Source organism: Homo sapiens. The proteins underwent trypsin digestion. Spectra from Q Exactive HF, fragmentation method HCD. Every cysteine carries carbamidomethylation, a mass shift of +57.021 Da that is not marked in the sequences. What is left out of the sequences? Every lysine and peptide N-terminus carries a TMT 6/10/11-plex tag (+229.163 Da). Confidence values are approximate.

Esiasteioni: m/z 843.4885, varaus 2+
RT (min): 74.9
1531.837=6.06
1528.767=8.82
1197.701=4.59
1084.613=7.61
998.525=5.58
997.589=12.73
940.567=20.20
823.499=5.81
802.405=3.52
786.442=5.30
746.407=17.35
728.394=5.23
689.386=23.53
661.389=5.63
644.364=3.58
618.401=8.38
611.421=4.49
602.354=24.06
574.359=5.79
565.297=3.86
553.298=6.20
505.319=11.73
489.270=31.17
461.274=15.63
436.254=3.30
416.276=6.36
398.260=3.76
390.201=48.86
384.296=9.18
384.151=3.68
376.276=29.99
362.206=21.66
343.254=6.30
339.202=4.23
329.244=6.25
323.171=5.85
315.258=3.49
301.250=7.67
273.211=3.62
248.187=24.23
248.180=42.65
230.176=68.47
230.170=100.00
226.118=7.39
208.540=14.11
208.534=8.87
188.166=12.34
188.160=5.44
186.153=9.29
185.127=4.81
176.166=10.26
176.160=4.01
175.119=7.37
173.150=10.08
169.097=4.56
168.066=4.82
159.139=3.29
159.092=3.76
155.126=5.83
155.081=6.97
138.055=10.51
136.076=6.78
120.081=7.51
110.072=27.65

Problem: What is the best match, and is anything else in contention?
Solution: CVLSGPPQLEK
Probability correct: 99%

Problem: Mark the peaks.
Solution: 230.170 intact tag; 390.201 b1; 489.270 b2; 376.276 y1; 602.354 b3; 689.386 b4; 362.206 a1; 940.567 y6; 746.407 b5; 461.274 a2; 997.589 y7; 505.319 y2; 618.401 y3; 1084.613 y8; 323.171 int. PPQ; 574.359 a3; 661.389 a4; 728.394 b5-H2O; 1197.701 y9; 339.202 int. PQL; 565.297 int. PPQLE; 436.254 int. PPQL

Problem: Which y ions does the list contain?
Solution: y1, y2, y3, y6, y7, y8 and y9.

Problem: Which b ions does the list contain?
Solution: b1, b2, b3, b4 and b5.

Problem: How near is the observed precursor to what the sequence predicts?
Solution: The error is +2.2 ppm relative to the theoretical m/z of 843.4867.